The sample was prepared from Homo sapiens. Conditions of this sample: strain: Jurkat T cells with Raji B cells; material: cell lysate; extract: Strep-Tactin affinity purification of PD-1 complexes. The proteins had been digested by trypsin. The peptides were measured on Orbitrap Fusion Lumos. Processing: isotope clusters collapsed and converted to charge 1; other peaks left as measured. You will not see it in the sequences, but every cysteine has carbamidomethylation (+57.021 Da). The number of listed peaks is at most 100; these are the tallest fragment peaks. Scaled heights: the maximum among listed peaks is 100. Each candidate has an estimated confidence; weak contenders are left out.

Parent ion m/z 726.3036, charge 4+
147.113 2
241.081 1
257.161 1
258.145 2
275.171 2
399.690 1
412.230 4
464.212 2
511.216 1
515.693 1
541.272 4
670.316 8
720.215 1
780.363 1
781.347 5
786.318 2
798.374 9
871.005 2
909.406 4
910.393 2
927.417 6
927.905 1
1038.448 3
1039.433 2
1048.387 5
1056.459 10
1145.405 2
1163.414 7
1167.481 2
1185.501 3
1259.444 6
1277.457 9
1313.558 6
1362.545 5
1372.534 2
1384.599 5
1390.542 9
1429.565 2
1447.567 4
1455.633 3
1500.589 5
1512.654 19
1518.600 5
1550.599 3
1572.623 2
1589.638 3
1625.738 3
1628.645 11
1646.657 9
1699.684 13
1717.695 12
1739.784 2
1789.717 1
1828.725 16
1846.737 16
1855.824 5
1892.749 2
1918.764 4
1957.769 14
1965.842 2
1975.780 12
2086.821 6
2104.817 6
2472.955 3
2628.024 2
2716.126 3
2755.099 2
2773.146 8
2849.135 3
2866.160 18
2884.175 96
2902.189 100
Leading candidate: EGPGPEDTVQDNLGAAGAEEEQEEHQK and a calcium ion in place of two protons (+37.947 Da), position not fixed by the fragments
Posterior probability: 0.90
Source protein: Lymphocyte-specific protein 1 (LSP1, P33241)
Taxon: Homo sapiens
Annotation: 147.113 = y1, 257.161 = y2-H2O, 258.145 = y2-NH3, 275.171 = y2, 399.690 = y6²⁺, 412.230 = y3, 464.212 = y7²⁺, 541.272 = y4, 670.316 = y5, 720.215 = b7, 780.363 = y6-H2O, 781.347 = y6-NH3, 798.374 = y6, 909.406 = y7-H2O, 910.393 = y7-NH3, 927.417 = y7, 927.905 = y17²⁺, 1038.448 = y8-H2O, 1039.433 = y8-NH3, 1048.387 = b10, 1056.459 = y8, 1145.405 = b11-H2O, 1163.414 = b11, 1167.481 = y9-H2O, 1185.501 = y9, 1259.444 = b12-H2O, 1277.457 = b12, 1313.558 = y11, 1362.545 = a13, 1372.534 = b13-H2O, 1384.599 = y12, 1390.542 = b13, 1429.565 = b14-H2O, 1447.567 = b14, 1455.633 = y13, 1500.589 = b15-H2O, 1512.654 = y14, 1518.600 = b15, 1572.623 = b16-NH3, 1589.638 = b16, 1625.738 = y15, 1628.645 = b17-H2O, 1646.657 = b17, 1699.684 = b18-H2O, 1717.695 = b18, 1739.784 = y16, 1828.725 = b19-H2O, 1846.737 = b19, 1957.769 = b20-H2O, 1965.842 = y18-NH3, 1975.780 = b20, 2086.821 = b21-H2O, 2104.817 = b21, 2472.955 = b24-H2O, 2628.024 = b25, 2716.126 = y25, 2773.146 = y26, 2902.189 = prec